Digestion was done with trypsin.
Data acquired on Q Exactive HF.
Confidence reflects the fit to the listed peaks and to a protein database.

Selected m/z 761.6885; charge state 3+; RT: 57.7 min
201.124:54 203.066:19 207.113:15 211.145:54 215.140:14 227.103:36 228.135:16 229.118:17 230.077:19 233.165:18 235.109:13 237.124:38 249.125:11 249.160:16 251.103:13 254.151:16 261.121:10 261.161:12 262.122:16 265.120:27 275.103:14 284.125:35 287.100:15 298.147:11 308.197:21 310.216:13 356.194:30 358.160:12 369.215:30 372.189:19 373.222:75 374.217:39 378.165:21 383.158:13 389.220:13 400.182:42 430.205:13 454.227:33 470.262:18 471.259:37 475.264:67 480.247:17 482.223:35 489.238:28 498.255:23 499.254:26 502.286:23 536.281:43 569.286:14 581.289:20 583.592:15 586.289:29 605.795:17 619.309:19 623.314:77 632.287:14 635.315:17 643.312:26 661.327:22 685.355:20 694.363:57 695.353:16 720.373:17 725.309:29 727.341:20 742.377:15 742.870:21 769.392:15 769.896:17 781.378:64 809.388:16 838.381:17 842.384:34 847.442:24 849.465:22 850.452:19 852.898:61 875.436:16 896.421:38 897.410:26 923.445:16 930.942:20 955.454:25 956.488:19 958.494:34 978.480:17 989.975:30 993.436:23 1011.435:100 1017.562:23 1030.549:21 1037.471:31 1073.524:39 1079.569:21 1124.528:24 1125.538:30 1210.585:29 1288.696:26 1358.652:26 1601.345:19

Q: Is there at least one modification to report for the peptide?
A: No modifications to list.

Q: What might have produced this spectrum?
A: YTPEGITYSFIDDSASYPTR (confident)

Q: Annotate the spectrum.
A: [(373.222, "y3"), (536.281, "y4"), (623.314, "y5"), (694.363, "y6"), (781.378, "y7"), (896.421, "y8"), (1011.435, "y9"), (1124.528, "y10"), (1358.652, "y12"), (265.120, "b2"), (661.327, "b6"), (356.194, "y3-NH3"), (993.436, "y9-H2O"), (643.312, "b6-H2O"), (237.124, "a2"), (284.125, "int(PEG)"), (1125.538, "y10 M+1")]

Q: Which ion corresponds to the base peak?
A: m/z 1011.435 is assigned as y9, that is, the last 9 residues (DDSASYPTR), charge 1+.

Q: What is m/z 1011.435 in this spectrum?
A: m/z 1011.435 is y9: the last 9 residues (DDSASYPTR), charge 1+.

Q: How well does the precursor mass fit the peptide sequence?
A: The m/z calculates to 761.6866, so the error is +2.5 ppm.

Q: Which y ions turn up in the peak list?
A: y3, y4, y5, y6, y7, y8, y9, y10 and y12.